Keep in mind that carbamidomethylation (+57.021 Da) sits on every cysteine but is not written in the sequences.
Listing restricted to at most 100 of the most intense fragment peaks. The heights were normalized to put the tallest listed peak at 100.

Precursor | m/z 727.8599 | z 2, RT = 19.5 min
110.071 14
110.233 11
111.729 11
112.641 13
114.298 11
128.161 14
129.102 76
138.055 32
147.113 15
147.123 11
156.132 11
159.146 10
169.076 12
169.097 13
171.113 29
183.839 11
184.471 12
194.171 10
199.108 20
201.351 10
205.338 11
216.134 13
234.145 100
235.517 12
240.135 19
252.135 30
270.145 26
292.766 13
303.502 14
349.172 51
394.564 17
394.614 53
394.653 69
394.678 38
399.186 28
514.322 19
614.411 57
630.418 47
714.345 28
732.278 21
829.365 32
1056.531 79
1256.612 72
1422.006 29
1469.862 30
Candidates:
1. TPAEKVDEHVDSK, 99%
Formula: C61H99N17O24
Calculated mass: 1453.7049 Da
Backbone bonds with an ion: 8 of 12
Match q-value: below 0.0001
Taxon: Schistosoma mansoni
Neutral mass: 1453.705 Da
Fragment assignments: 110.071 imm(H); 129.102 y1-18; 147.113 y1; 169.097 int(PA); 171.113 a2; 199.108 b2; 216.134 y2-18; 234.145 y2; 252.135 b3-18; 270.145 b3; 349.172 y3; 399.186 b4; 714.345 y6; 829.365 y7; 1056.531 y9; 1256.612 y11

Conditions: The sample is from Schistosoma mansoni. Sample conditions: material: esophageal fragment; time: adult, 45 days after mouse infection. The proteins underwent trypsin digestion.